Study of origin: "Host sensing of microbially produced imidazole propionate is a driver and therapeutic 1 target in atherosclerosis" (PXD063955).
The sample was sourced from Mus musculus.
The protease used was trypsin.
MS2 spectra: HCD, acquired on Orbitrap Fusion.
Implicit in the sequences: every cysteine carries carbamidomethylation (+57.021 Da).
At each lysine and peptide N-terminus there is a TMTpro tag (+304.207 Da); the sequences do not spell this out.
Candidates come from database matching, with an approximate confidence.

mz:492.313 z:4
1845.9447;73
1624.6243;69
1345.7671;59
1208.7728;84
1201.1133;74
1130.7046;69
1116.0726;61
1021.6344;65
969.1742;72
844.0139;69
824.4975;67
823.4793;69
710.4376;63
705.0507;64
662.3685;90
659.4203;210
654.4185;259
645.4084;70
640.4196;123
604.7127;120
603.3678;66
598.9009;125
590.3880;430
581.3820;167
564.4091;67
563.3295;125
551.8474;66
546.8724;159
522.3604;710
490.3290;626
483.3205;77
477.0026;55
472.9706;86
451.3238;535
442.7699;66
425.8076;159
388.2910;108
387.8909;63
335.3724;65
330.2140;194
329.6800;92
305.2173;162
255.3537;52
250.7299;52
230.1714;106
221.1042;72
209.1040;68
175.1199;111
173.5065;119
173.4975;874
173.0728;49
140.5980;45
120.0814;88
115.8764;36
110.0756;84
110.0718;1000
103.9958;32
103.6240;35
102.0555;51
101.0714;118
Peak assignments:
ion	m/z
y1	451.3238
y2	522.3604
y3	659.4203
y3++	330.2140
b2++	425.8076
b3++	490.3290
b4++	546.8724
b5++	590.3880
b6++	654.4185
b5-H2O++	581.3820
b6-H2O++	645.4084
internal HA	209.1040
imm. Q	101.0714
imm. E	102.0555
imm. H	110.0718
whole tag	305.2173
Candidate peptides:
1) KIEISQHAK (confident, 99%)
PTMs: only the fixed ones
Intensity explained: 55%
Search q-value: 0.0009
Protein: Large ribosomal subunit protein eL43 (Rpl37a, P61514)
Measured neutral mass: 1965.223 Da
Order not shown by the fragments: K1-I2